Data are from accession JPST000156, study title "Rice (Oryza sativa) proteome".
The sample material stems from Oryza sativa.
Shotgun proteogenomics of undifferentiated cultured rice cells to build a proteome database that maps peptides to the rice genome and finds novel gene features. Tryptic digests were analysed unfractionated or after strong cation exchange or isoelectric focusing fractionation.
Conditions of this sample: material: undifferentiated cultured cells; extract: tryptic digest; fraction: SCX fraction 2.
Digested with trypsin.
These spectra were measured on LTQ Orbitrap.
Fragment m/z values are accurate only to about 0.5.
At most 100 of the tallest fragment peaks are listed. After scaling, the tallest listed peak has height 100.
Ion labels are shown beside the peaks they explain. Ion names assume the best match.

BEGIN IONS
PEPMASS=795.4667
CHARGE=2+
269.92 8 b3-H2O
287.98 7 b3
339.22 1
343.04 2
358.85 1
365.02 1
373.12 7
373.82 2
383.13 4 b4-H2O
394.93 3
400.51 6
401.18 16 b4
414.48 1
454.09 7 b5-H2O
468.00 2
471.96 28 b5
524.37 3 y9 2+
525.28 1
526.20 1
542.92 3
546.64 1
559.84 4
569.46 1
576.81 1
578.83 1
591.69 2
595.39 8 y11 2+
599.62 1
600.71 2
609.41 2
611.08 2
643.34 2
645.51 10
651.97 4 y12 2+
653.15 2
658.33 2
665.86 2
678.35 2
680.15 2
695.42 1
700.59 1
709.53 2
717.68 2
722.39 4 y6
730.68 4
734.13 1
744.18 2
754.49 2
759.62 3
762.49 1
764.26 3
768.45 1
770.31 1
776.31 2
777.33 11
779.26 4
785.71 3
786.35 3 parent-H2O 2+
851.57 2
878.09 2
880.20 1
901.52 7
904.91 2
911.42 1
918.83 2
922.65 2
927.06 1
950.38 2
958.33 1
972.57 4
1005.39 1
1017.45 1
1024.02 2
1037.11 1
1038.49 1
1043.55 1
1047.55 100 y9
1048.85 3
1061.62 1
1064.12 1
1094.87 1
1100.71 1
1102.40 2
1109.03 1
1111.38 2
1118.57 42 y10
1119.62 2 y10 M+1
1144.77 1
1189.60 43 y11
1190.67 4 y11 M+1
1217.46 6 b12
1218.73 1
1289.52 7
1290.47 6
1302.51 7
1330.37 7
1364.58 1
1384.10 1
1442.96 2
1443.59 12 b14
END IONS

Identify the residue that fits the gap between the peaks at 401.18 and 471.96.
Observed difference: 70.78. Matching residue: alanine (A). Residue mass: 71.04.

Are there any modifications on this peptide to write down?
Reportable modification: yes; acetylation on the N-terminus.

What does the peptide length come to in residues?
It has 15 residues.

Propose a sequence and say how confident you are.
(ac)-SSAIAAPVEHIVLIK - almost certain

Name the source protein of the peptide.
Os07g0609000 protein (Os07g0609000, Q0D4R2), residues 33 to 47.